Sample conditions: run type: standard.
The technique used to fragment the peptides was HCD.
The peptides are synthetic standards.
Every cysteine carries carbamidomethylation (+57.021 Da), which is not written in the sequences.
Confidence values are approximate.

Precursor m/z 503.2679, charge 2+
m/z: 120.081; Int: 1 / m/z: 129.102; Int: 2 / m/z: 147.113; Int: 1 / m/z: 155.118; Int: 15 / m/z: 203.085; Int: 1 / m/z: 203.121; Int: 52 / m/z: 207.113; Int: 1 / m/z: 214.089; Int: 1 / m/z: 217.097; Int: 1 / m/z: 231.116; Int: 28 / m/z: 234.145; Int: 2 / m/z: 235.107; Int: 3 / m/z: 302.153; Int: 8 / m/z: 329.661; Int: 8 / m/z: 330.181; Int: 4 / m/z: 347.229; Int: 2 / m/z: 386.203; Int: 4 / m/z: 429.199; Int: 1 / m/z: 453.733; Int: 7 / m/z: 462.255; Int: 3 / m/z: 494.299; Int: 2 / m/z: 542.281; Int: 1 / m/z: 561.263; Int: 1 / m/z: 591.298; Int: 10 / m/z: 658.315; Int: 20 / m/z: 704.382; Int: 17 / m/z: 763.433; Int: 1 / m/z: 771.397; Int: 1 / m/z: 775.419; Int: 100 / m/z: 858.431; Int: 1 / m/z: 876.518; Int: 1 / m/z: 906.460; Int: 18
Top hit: VMALEDLSK, confident
Calculated mass: 1004.5212 Da; Error: +0.0 ppm
Fragment ions: 147.113: y1, 234.145: y2, 347.229: y3, 462.255: y4, 591.298: y5, 704.382: y6, 775.419: y7, 906.460: y8, 453.733: y8++, 231.116: b2, 302.153: b3, 129.102: y1-H2O, 203.121: a2, 203.085: int MA, 429.199: int ALED
Probably mixed in: FSLPGDVDR (2+), giving 235.107: b2, 561.263: y5, 658.315: y6, 771.397: y7, 858.431: y8